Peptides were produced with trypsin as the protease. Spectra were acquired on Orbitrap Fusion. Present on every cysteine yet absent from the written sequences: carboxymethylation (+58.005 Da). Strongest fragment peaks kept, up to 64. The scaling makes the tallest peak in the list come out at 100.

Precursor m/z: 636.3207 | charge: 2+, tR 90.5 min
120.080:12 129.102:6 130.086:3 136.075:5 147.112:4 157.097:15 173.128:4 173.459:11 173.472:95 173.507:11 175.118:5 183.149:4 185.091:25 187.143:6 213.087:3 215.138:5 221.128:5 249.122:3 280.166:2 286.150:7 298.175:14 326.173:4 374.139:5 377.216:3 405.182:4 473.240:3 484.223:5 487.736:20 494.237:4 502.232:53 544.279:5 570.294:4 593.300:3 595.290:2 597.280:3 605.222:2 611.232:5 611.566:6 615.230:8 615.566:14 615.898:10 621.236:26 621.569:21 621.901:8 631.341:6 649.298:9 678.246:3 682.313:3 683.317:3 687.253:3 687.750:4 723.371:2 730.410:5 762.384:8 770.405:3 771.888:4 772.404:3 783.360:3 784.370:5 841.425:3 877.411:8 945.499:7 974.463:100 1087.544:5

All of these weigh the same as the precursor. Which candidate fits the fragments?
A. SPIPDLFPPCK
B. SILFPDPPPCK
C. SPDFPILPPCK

Best fit: A
The matched b and y ions number 13 for A, 4 for B and 7 for C.

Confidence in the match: almost certain
Assignments:
y1+ 147.112
y3+ 405.182
y4+ 502.232
y5+ 649.298
y6+ 762.384
y7+ 877.411
y8+ 974.463
y8++ 487.736
y9+ 1087.544
y9++ 544.279
b2+ 185.091
b3+ 298.175
b7+ 770.405
y1-H2O+ 129.102
y1-NH3+ 130.086
y4-H2O+ 484.223
b3-H2O+ 280.166
b4-H2O+ 377.216
a2+ 157.097
int. PD 213.087
int. IPD 326.173
int. PDLF 473.240
int. PDLFP 570.294
F immonium 120.080